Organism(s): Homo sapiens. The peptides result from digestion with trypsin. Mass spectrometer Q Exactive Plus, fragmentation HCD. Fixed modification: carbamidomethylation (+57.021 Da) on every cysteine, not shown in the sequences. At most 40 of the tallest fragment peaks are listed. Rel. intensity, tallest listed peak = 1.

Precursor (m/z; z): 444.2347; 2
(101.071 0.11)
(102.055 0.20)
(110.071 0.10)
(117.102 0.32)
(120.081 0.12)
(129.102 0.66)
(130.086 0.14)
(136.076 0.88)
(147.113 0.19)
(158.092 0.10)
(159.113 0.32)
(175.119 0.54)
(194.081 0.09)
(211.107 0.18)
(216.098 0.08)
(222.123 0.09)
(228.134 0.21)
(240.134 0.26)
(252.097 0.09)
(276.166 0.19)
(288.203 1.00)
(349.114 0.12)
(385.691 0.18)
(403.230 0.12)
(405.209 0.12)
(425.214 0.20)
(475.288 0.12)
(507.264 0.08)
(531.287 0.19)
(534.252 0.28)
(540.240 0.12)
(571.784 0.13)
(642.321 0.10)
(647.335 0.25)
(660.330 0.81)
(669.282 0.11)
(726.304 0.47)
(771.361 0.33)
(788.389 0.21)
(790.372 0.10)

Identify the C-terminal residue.
It is arginine (R).

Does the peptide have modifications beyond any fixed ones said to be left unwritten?
No.

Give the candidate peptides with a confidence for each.
VQEQDLR, probability 0.99

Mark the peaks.
101.071 -> imm Q | 102.055 -> imm E | 158.092 -> y1-17 | 175.119 -> y1 | 211.107 -> b2-17 | 228.134 -> b2 | 288.203 -> y2 | 385.691 -> y6-18^2 | 403.230 -> y3 | 531.287 -> y4 | 642.321 -> y5-18 | 660.330 -> y5 | 771.361 -> y6-17 | 788.389 -> y6

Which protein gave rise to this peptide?
Chromodomain-helicase-DNA-binding protein 1-like (CHD1L, Q86WJ1), residues 31 to 37.

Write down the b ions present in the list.
b2.